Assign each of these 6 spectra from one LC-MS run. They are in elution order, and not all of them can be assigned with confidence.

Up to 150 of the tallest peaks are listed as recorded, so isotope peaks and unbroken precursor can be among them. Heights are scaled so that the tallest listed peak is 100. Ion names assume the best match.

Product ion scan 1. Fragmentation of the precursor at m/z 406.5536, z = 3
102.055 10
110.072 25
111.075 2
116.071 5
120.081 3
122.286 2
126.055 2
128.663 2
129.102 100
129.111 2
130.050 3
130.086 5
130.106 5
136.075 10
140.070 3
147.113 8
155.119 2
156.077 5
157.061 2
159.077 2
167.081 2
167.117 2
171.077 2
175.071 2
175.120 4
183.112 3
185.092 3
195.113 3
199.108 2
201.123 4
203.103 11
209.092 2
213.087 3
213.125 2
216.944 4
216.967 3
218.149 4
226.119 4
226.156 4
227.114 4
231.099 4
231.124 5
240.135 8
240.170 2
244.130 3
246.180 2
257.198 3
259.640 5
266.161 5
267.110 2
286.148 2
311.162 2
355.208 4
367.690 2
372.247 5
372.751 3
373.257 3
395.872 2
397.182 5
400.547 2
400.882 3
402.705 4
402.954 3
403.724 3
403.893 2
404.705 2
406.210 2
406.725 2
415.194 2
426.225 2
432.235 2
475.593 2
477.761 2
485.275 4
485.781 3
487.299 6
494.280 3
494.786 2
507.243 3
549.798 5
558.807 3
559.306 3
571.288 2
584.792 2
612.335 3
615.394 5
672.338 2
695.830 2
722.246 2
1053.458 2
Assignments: y1 +R = 175.12; y3 +VV = 373.26; y4 +N = 487.30; y5 +K = 615.39; y6++ +K = 372.25; y8++ +ED = 494.28; y9++ +E = 558.81; b2 +TE = 231.10; y8-H2O++ = 485.28; y9-H2O++ = 549.80; b2-H2O = 213.09; a2 = 203.10; precursor-H2O+++ = 400.55; precursor-NH3+++ = 400.88; immonium E = 102.06; y6++ M+1 = 372.75; y8-H2O++ M+1 = 485.78; y8++ M+1 = 494.79; y9++ M+1 = 559.31
Plausible peptides:
#1 TEEDKKNVVR - firm

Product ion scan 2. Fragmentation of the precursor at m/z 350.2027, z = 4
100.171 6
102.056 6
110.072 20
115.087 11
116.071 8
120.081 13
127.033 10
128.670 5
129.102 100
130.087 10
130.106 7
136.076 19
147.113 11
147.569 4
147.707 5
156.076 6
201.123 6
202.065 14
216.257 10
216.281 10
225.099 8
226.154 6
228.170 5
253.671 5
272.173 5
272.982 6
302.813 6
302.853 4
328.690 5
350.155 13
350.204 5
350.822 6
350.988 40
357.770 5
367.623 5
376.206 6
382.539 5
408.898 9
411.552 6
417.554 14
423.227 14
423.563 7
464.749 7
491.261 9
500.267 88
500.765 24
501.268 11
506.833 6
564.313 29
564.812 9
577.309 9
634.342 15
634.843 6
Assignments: -
Plausible peptides: unidentified

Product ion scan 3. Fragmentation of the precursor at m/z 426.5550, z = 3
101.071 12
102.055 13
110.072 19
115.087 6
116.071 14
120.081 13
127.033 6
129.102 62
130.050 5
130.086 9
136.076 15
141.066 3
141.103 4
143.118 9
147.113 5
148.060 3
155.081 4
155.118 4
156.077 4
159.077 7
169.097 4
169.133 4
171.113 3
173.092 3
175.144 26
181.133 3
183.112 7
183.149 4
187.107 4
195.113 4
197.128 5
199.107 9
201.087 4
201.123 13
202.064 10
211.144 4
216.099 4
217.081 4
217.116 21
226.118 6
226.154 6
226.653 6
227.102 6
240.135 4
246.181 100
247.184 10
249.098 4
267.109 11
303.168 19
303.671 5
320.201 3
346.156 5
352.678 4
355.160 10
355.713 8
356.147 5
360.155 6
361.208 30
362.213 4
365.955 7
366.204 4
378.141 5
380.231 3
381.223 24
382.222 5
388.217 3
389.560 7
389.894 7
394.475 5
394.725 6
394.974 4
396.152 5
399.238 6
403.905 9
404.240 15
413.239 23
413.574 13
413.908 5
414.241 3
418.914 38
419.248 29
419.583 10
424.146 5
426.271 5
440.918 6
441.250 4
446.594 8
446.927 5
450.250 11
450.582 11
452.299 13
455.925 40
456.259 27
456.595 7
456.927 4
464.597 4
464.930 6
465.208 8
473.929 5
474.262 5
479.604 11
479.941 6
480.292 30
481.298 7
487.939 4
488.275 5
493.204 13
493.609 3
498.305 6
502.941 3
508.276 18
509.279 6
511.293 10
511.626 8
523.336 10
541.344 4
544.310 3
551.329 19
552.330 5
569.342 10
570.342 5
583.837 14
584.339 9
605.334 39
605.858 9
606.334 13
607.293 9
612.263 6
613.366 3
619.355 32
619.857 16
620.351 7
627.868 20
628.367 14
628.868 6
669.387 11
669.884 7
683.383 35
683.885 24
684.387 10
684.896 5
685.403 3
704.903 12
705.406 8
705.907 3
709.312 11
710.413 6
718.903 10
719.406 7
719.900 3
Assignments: y2 +PT = 217.12; y5 +EEH = 612.26; y6 +P = 709.31; y6++ = 355.16; b3 +ELR = 399.24; b4 +V = 498.31; b5 +A = 569.34; y2-H2O = 199.11; y4-H2O = 465.21; y6-H2O++ = 346.16; b3-H2O = 381.22; b4-H2O = 480.29; b5-H2O = 551.33; a1 = 102.06; a5 = 541.34; immonium H = 110.07; b4-H2O M+1 = 481.30; b5-H2O M+1 = 552.33; b5 M+1 = 570.34
Plausible peptides:
#1 ELRVAPEEHPT - good

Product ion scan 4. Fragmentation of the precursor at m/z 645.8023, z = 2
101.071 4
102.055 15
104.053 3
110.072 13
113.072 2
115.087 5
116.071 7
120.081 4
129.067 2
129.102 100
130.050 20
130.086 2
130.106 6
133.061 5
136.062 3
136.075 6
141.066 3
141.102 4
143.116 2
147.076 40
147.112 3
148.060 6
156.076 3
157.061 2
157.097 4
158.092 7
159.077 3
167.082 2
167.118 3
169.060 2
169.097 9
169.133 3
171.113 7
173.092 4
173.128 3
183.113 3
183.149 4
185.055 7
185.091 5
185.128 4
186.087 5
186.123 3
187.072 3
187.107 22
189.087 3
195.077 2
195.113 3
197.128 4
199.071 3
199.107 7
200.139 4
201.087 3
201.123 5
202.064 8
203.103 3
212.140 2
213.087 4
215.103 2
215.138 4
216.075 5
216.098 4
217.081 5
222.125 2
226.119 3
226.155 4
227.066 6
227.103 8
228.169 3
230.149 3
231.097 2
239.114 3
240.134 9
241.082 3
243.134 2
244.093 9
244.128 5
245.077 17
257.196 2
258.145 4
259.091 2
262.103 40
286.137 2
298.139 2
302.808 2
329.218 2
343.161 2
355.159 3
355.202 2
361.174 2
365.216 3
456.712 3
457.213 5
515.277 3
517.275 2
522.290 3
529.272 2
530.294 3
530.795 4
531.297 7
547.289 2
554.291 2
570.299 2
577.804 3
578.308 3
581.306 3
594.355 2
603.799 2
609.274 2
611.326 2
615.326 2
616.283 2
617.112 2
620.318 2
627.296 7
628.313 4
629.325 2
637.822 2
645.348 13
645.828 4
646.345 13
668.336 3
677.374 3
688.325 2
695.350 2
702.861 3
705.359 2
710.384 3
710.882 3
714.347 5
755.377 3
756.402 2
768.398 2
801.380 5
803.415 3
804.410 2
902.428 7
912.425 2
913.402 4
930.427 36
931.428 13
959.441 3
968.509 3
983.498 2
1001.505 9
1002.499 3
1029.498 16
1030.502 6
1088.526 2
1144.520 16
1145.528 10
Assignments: y1 +Q = 147.08; y2 +D = 262.10; y3 +V = 361.17; b2 +NA = 186.09; b4 +DR = 457.21; b5 +L = 570.30; b7 +GS = 714.35; b8 +S = 801.38; b9 +E = 930.43; b10 +V = 1029.50; b11 +D = 1144.52; y1-H2O = 129.07; y1-NH3 = 130.05; y2-H2O = 244.09; y2-NH3 = 245.08; y3-H2O = 343.16; b2-NH3 = 169.06; b9-H2O = 912.43; b9-NH3 = 913.40; b9-H2O++ = 456.71; a2 = 158.09; a9 = 902.43; a10 = 1001.51; internal-LGS-H2O = 240.13; internal-LGS = 258.15; immonium Q = 101.07; immonium E = 102.06; b9 M+1 = 931.43; a10 M+1 = 1002.50; b10 M+1 = 1030.50; b11 M+1 = 1145.53
Plausible peptides:
#1 NADRLGSSEVDQ - firm

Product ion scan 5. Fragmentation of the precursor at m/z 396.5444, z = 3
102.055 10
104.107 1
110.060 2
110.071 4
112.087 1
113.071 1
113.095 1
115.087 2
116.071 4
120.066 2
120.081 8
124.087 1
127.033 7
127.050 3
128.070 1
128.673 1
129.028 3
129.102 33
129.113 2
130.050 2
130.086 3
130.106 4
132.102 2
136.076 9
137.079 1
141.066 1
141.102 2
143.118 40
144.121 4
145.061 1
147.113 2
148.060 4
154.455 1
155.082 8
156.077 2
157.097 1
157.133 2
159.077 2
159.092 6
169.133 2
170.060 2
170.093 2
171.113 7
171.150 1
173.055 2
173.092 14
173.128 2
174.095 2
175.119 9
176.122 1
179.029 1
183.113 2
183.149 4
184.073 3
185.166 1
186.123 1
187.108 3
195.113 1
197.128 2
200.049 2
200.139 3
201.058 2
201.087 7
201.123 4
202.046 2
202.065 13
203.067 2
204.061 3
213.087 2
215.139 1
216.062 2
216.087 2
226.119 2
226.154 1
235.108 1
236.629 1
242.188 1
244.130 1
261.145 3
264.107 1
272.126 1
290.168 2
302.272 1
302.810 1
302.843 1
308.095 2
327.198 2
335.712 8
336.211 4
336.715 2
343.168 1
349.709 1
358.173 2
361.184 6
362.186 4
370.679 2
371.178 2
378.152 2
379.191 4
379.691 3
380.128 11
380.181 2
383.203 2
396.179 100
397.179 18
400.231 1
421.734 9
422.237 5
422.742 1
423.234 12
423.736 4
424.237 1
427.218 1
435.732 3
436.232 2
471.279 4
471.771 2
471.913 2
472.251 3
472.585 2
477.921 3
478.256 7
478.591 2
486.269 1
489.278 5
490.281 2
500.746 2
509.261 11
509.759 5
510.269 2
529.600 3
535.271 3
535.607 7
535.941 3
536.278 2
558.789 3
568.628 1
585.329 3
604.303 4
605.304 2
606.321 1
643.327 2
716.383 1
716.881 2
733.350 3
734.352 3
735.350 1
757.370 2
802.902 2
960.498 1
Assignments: y1 +E = 148.06; y2 +I = 261.15; y6++ = 423.23; y7 +D = 960.50; y8++ +G = 509.26; y9++ +V = 558.79; b2 +AV = 171.11; b6++ = 343.17; y1-H2O = 130.05; y8-NH3++ = 500.75; a2 = 143.12; a3 = 200.14; internal-VGD = 272.13; internal-WRK = 471.28; internal-WRKN = 585.33; immonium E = 102.06; immonium R-NH3 = 112.09; immonium R = 129.11; immonium W = 159.09; a2 M+1 = 144.12; y6++ M+1 = 423.74; y6++ M+2 = 424.24; y8++ M+1 = 509.76
Plausible peptides:
#1 AVGDWRKNIE - good

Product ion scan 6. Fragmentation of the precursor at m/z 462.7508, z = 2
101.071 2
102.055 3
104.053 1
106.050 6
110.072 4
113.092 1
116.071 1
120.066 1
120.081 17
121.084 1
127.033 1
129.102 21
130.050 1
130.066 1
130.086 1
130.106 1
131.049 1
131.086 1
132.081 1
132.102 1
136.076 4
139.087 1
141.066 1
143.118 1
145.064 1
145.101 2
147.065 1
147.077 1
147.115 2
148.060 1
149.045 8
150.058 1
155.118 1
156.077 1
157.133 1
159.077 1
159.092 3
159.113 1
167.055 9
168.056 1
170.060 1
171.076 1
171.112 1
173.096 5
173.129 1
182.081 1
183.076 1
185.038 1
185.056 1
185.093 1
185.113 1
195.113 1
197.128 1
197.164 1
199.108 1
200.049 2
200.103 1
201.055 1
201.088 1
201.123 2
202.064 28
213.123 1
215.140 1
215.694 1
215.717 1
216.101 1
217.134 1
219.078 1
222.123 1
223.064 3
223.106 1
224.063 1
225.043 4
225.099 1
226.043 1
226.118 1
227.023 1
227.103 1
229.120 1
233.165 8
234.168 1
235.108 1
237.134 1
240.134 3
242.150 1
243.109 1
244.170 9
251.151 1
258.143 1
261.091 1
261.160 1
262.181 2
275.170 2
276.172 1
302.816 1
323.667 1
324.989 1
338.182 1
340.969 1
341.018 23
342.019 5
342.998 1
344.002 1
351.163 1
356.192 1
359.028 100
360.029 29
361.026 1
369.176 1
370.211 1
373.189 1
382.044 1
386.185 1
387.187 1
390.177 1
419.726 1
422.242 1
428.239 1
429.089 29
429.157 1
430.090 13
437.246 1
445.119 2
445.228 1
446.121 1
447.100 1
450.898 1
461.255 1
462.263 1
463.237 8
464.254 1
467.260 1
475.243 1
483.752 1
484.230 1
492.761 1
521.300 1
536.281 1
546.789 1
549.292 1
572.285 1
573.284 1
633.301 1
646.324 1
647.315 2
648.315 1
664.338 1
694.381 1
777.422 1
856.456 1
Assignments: y2 +AG = 147.08; y3 +K = 275.17; y4 +F = 422.24; y5 +N = 536.28; y6 +Q = 664.34; y7 +L = 777.42; b2 +FL = 261.16; y3-NH3 = 258.14; y6-NH3 = 647.32; b5-NH3 = 633.30; a2 = 233.17; immonium Q = 101.07; immonium F = 120.08; immonium F M+1 = 121.08; a2 M+1 = 234.17; y6-NH3 M+1 = 648.32
Plausible peptides:
#1 FLQNFKAG - tentative

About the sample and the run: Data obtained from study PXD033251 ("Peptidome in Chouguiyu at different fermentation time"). The sample originates from Siniperca chuatsi. Experimental condition: material: fermented fish (Chouguiyu); treatment: spontaneous fermentation; time: 8 days fermentation; extract: peptide extract (0.01 M HCl, ethanol deproteinised). Prep note: protease digestion skipped. The instrument was Q Exactive HF, and the fragmentation method was HCD.